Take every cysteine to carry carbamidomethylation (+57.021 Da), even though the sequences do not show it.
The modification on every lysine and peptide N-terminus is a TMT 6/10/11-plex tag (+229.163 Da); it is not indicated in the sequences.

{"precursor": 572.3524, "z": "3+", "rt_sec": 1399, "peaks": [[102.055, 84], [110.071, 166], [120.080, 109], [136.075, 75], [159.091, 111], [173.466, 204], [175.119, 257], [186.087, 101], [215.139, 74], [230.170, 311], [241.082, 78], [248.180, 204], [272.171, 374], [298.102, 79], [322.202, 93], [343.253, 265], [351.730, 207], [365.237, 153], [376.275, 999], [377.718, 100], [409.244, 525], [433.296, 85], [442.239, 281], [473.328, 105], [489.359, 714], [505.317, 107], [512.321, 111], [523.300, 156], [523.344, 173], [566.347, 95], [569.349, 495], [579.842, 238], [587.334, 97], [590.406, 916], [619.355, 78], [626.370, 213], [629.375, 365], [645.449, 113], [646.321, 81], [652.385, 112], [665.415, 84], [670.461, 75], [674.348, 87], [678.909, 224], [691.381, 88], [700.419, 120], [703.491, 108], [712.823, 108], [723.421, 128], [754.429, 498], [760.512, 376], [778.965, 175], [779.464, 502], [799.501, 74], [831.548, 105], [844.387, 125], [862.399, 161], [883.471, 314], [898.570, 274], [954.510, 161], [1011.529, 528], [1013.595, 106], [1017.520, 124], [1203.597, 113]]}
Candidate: KN(deam)DVELVVLAR (very strong, 99%)
PTMs: deamidation on N2 | Molecular formula: C71[13C]8H137N17[15N]2O22 | Bonds covered: 8 of 10 | Protein match: Formyltetrahydrofolate deformylase-like protein (CTHT_0010500, G0S0M1) | Taxon: Chaetomium thermophilum | Precursor neutral mass: 1714.035 Da
Peak annotations: immonium E = 102.055, y1+ = 175.119, cleaved tag = 230.170, b2++ = 351.730, b3++ = 409.244, b5++ = 523.300, parent-H2O+++ = 566.347, b6++ = 579.842, b7++ = 629.375, y6+ = 670.461, b8++ = 678.909, y7+ = 799.501, y8+ = 898.570, y9+ = 1013.595

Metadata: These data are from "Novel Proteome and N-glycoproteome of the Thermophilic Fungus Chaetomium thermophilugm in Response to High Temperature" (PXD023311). The sample was prepared from Thermochaetoides thermophila. The digest was prepared with trypsin. The measurements used Q Exactive Plus as the mass spectrometer and HCD for fragmentation.